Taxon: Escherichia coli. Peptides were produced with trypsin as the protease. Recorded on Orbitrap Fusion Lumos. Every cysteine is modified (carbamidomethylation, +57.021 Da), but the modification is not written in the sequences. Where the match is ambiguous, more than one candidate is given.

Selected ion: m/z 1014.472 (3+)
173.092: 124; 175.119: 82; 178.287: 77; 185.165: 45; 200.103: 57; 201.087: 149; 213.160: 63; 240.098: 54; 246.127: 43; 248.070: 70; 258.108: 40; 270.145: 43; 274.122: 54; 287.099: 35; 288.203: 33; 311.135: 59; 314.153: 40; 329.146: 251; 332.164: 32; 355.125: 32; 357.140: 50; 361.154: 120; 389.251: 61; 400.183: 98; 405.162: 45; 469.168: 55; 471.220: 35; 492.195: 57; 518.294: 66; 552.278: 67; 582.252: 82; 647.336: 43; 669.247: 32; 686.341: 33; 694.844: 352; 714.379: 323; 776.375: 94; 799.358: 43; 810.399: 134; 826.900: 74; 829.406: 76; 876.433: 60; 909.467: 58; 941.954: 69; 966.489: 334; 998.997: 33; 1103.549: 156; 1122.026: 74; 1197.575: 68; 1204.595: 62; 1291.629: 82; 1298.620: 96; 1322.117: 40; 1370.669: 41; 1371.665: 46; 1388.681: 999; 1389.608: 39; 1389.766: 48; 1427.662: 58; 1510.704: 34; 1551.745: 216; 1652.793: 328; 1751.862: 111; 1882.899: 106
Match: AEQAGDNLSCIMVTYPSTHGVYEETIR
How sure: 99%
Elemental formula: C129H201N35O46S2 | Theoretical neutral mass: 3040.3906 Da | Explained intensity: 80% | Cleavages seen: 20 of 26 | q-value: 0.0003 | From protein: Glycine dehydrogenase (decarboxylating) (gcvP, Q8XD33)
Fragment assignments:
173.092: 124 = a(2)+; 175.119: 82 = y(1)+; 178.287: 77 = none; 185.165: 45 = none; 200.103: 57 = int QA; 201.087: 149 = b(2)+; 213.160: 63 = none; 240.098: 54 = int EQ-H2O; 246.127: 43 = int CI-CO; 248.070: 70 = int SC; 258.108: 40 = int EQ; 270.145: 43 = none; 274.122: 54 = int CI; 287.099: 35 = int GDN; 288.203: 33 = y(2)+; 311.135: 59 = b(3)-H2O+; 314.153: 40 = int MVT-H2O; 329.146: 251 = b(3)+; 332.164: 32 = int MVT; 355.125: 32 = none; 357.140: 50 = none; 361.154: 120 = int LSC; 389.251: 61 = y(3)+; 400.183: 98 = b(4)+; 405.162: 45 = int CIM; 469.168: 55 = none; 471.220: 35 = none; 492.195: 57 = int SCIM; 518.294: 66 = y(4)+; 552.278: 67 = y(9)++; 582.252: 82 = none; 647.336: 43 = y(5)+; 669.247: 32 = b(7)-NH3+; 686.341: 33 = none; 694.844: 352 = y(12)++; 714.379: 323 = none; 776.375: 94 = y(13)++; 799.358: 43 = b(8)+; 810.399: 134 = y(6)+; 826.900: 74 = y(14)++; 829.406: 76 = none; 876.433: 60 = y(15)++; 909.467: 58 = y(7)+; 941.954: 69 = y(16)++; 966.489: 334 = y(8)+; 998.997: 33 = none; 1103.549: 156 = y(9)+; 1122.026: 74 = y(19)++; 1197.575: 68 = none; 1204.595: 62 = y(10)+; 1291.629: 82 = y(11)+; 1298.620: 96 = none; 1322.117: 40 = none; 1370.669: 41 = y(12)-H2O+; 1371.665: 46 = y(12)-NH3+; 1388.681: 999 = y(12)+; 1389.608: 39 = b(13)+; 1389.766: 48 = none; 1427.662: 58 = none; 1510.704: 34 = none; 1551.745: 216 = y(13)+; 1652.793: 328 = y(14)+; 1751.862: 111 = y(15)+; 1882.899: 106 = y(16)+